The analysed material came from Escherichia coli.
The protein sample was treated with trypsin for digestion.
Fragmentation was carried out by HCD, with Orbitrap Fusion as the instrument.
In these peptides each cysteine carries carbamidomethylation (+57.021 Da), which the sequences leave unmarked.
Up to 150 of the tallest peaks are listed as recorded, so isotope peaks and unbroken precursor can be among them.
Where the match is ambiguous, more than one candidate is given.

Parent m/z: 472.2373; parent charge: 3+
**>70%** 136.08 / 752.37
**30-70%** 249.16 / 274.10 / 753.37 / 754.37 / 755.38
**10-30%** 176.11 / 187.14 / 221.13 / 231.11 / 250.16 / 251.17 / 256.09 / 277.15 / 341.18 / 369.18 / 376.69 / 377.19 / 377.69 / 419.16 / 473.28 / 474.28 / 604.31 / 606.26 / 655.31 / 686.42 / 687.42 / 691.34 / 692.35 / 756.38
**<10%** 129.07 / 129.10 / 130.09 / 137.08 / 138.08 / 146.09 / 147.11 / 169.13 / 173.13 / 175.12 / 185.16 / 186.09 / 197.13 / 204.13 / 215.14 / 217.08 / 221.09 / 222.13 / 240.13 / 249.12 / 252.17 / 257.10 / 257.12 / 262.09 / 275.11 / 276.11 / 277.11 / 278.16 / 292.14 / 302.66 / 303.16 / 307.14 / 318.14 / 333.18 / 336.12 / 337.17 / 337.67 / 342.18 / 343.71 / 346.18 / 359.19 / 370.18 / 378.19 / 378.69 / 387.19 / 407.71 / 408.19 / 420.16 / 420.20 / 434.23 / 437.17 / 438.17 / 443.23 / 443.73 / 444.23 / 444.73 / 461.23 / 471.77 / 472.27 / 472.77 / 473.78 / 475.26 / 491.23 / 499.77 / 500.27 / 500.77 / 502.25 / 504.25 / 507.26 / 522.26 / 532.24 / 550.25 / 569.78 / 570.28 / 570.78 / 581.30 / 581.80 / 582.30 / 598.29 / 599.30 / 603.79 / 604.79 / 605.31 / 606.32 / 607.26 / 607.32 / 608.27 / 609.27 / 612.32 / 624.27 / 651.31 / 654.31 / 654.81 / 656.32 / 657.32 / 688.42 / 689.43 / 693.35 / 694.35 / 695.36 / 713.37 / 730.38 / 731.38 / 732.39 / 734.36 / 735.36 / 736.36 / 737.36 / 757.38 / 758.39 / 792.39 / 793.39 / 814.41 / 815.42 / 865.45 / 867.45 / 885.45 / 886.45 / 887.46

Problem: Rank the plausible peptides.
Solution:
#1 IYGDTIPGHQADK: very high

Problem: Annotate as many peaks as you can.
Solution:
- y1-18, 129.10
- y1-17, 130.09
- imm(Y), 136.08
- imm(Y) iso1, 137.08
- y1, 147.11
- internal TI-28, 187.14
- internal TI-18, 197.13
- internal TI, 215.14
- internal DT, 217.08
- internal YG, 221.09
- a2, 249.16
- a2 iso1, 250.16
- internal GDT-18, 256.09
- internal GDT-18 iso1, 257.10
- internal GDT, 274.10
- internal GDT iso1, 275.11
- b2, 277.15
- b2 iso1, 278.16
- internal PGH, 292.14
- y3, 333.18
- internal YGD, 336.12
- y7^2, 376.69
- y7^2 iso1, 377.19
- y7^2 iso2, 377.69
- y7^2 iso3, 378.19
- internal GDTI, 387.19
- internal PGHQ, 420.20
- internal YGDT, 437.17
- internal YGDT iso1, 438.17
- y4-18, 443.23
- y4-18 iso1, 444.23
- y4, 461.23
- internal PGHQA, 491.23
- a5, 522.26
- b5-18, 532.24
- b5, 550.25
- y11^2, 569.78
- y11^2 iso1, 570.28
- y11^2 iso2, 570.78
- y5, 598.29
- y5 iso1, 599.30
- internal PGHQAD, 606.26
- internal PGHQAD iso1, 607.26
- internal PGHQAD iso2, 608.27
- internal PGHQAD iso3, 609.27
- y12^2, 651.31
- y6, 655.31
- y6 iso1, 656.32
- y6 iso2, 657.32
- y7-18, 734.36
- y7-18 iso1, 735.36
- y7-18 iso2, 736.36
- y7-18 iso3, 737.36
- y7, 752.37
- y7 iso1, 753.37
- y7 iso2, 754.37
- y7 iso3, 755.38
- y8, 865.45

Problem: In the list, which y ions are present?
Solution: y1, y3, y4, y5, y6, y7, y8, y11 and y12.

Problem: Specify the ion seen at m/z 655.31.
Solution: You are looking at y6 at m/z 655.31, which corresponds to the last 6 residues (GHQADK), charge 1+.

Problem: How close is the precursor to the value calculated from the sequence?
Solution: Taking 472.2369 as the calculated m/z, the error equals +0.9 ppm.

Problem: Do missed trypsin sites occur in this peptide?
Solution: No missed sites.